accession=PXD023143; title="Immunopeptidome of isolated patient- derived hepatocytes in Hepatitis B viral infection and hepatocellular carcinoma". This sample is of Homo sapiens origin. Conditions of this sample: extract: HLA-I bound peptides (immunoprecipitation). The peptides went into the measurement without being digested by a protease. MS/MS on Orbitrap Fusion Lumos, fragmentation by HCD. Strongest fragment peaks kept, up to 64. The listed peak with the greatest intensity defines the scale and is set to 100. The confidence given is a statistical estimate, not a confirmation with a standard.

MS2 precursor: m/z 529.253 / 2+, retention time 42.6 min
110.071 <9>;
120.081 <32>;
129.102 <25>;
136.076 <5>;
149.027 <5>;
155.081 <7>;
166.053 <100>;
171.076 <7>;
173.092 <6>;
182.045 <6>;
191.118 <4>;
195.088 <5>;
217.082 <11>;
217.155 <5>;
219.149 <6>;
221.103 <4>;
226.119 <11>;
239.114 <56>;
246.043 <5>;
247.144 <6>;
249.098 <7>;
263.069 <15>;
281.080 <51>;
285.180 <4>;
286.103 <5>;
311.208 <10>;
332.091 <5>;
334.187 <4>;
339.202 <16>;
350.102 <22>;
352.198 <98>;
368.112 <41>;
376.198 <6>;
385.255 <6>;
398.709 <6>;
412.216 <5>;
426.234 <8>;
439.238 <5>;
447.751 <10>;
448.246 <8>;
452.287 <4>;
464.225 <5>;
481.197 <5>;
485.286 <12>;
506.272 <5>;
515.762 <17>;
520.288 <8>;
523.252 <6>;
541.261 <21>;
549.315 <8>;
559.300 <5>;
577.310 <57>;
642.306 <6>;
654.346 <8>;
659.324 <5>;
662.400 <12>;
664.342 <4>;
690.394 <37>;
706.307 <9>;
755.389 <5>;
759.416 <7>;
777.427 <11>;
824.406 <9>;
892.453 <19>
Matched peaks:
ion	m/z
imm. H	110.071
internal PG	155.081
y1	166.053
y2-CH4SO	217.082
b2-H2O	221.103
internal PGA	226.119
b2	239.114
y2-H2O	263.069
y2	281.080
b3-H2O	334.187
internal LPGA	339.202
y3-H2O	350.102
b3	352.198
y3	368.112
internal PGAIS	426.234
y4	481.197
b5	506.272
internal PGAISD	541.261
a6	549.315
b6-H2O	559.300
b6	577.310
y7-CH4SO	642.306
a7	662.400
b7	690.394
y7	706.307
y8-CH4SO	755.389
b8-H2O	759.416
b8	777.427
b9	892.453
Assignment: THLPGAISDM(+15.99)
Confidence: very strong, 99%
Other contenders: none close
Modifications: oxidation on M10
Calculated monoisotopic mass: 1056.4910 Da
Explained intensity: 71%
From protein: D-beta-hydroxybutyrate dehydrogenase, mitochondrial (BDH1, Q02338)
Protein positions: 330-339
Neutral mass: 1056.491 Da